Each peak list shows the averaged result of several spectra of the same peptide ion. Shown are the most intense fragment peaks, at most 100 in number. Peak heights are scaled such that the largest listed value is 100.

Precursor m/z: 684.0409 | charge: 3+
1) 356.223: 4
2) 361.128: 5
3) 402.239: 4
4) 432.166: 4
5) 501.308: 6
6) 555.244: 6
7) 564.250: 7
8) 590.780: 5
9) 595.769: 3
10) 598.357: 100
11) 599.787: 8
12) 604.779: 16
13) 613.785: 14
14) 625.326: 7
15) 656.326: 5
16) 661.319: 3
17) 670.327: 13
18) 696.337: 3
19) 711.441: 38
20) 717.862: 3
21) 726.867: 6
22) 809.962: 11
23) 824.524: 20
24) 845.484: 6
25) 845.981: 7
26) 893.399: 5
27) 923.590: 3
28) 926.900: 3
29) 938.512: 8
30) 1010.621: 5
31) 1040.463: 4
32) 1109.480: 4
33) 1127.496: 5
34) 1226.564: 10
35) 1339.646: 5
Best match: SSGEAPNHIFSVILPVQVR
Confidence: 0.99
Alternatives: none close
Theoretical neutral mass: 2049.1007 Da
Cleavages seen: 10 of 18
Order taken from the database: S1-E4, P6-I9, Q17-R19
Interpreted peaks: y3+ +QVR at 402.239, y4+ +V at 501.308, y5+ +P at 598.357, y6+ +L at 711.441, y6++ at 356.223, y7+ +I at 824.524, y8+ +V at 923.590, y9+ +S at 1010.621, y14++ at 809.962, y15++ +A at 845.484, b4+ at 361.128, b5+ +A at 432.166, b9+ at 893.399, b10+ +F at 1040.463, b11+ +S at 1127.496, b11++ at 564.250, b12+ +V at 1226.564, b12++ at 613.785, b13+ +I at 1339.646, b13++ at 670.327, b14++ +L at 726.867, b11-H2O+ at 1109.480, b11-H2O++ at 555.244, b12-H2O++ at 604.779, b13-H2O++ at 661.319, b14-H2O++ at 717.862, internal PNHIFS at 696.337, y15++ isotope at 845.981

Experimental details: The sample was obtained from Zea mays. The method of fragmentation was CID.